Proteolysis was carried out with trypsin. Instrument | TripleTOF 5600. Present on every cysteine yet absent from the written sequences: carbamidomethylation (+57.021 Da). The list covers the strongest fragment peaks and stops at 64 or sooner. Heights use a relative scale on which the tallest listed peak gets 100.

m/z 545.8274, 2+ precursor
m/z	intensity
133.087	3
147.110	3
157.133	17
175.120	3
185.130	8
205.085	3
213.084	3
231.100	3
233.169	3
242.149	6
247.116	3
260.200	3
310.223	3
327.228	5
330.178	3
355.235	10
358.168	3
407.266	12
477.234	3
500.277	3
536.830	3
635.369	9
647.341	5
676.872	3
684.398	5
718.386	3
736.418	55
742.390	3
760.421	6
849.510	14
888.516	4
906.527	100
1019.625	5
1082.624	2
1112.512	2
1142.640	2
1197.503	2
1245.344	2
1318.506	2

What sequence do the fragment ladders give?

Given a precursor m/z of 545.8274 and a charge of 2+, the neutral mass equals 1089.640 Da.

y ions: C-terminus first, starting mass water plus a proton (19.018):
y1 147.110: +128.092 = K
y2 260.200: +113.090 = L/I
y3 407.266: +147.066 = F
y5 635.369: +228.103 = a gap that could be D + L/I, or E + V, or M + P, or N + N
y6 736.418: +101.049 = T
y7 849.510: +113.092 = L/I
y8 906.527: +57.017 = G
y9 1019.625: +113.098 = L/I
Remainder from the last y ion to MH+: 71.02 = A

b ions, from the N-terminus, starting at a proton (1.007):
b2 185.130: +184.123 = a gap that could be A + L/I
b3 242.149: +57.019 = G
b4 355.235: +113.086 = L/I
b 684.398: +329.163 = residues left unassigned
From the last b ion up to MH+ less water: 388.24 = residues left unassigned

Sequence with mass gaps: ALGLT<gap 228.103>FLK. Mass does not tell L from I, so L stands for either.

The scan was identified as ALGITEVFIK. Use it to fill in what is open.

Gap 228.103 -> EV (228.111)
Whole peptide: calculated 1089.643 Da, measured 1089.640.

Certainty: 0.99
Assignments:
| m/z | ion |
|---|---|
| 147.110 | y1 +K |
| 260.200 | y2 +I |
| 407.266 | y3 +F |
| 635.369 | y5 +EV |
| 736.418 | y6 +T |
| 849.510 | y7 +I |
| 906.527 | y8 +G |
| 1019.625 | y9 +L |
| 185.130 | b2 +AL |
| 242.149 | b3 +G |
| 355.235 | b4 +I |
| 684.398 | b7 +TEV |
| 888.516 | y8-H2O |
| 157.133 | a2 |
| 536.830 | p-H2O++ |
| 477.234 | internal TEVF |